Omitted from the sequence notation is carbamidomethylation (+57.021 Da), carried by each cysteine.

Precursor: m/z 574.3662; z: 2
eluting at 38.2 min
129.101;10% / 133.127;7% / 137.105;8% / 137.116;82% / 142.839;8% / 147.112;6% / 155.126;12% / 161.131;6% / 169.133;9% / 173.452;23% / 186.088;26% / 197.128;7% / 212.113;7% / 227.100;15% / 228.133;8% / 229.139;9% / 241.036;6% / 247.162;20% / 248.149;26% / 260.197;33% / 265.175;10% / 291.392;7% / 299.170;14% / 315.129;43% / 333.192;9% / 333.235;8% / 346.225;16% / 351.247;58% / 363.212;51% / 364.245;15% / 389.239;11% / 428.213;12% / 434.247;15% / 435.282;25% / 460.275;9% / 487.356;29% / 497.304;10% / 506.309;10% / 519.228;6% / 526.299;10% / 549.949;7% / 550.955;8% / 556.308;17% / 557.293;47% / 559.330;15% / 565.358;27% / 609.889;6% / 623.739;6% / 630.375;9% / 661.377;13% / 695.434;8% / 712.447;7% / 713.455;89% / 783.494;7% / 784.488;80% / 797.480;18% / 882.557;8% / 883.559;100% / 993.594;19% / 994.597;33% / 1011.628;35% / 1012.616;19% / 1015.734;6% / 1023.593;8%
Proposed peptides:
1. K[Label:13C(6)15N(2)]QVAPEK[Label:13C(6)15N(2)]PVK[Label:13C(6)15N(2)]	99%
Modified residues: a heavy SILAC label on K1, a heavy SILAC label on K7 and a heavy SILAC label on K10
Elemental formula: C33[13C]18H90N8[15N]6O14
Calculated mass: 1146.7187 Da
Precursor error: -0.7 ppm
Intensity explained: 67%
Bond coverage: 7 of 9
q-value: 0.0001
From protein: Activated RNA polymerase II transcriptional coactivator p15 (SUB1, P53999)
Position in protein: 29-38
Taxon: Homo sapiens
Fragment matches:
mz,ion
883.56,y8
713.46,y6
137.12,y1-18
784.49,y7
351.25,y3
363.21,internal-PEK[Label:13C(6)15N(2)]
1011.63,y9
994.60,y9-17
487.36,y4
565.36,p-18^2
248.15,b2-17
435.28,b4
247.16,b2-18
993.59,b9
797.48,b7
227.10,internal-PE
434.25,internal-APEK[Label:13C(6)15N(2)]
364.25,b3
559.33,internal-PEK[Label:13C(6)15N(2)]PV
299.17,internal-QVA
661.38,b6
155.13,y1
265.18,b2
497.30,b9^2
506.31,y9^2
169.13,internal-PV-28
695.43,y6-18
228.13,internal-QV
333.24,y3-18
197.13,internal-PV

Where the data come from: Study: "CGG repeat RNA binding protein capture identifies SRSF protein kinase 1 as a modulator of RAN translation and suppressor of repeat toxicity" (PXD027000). Organism: Homo sapiens. Sample conditions: strain: HEK293T; material: cells; extract: FLAG pull-down of PP7-tagged RNA. Cleavage enzyme: trypsin. Fragmentation was carried out by HCD, with Orbitrap Fusion as the instrument.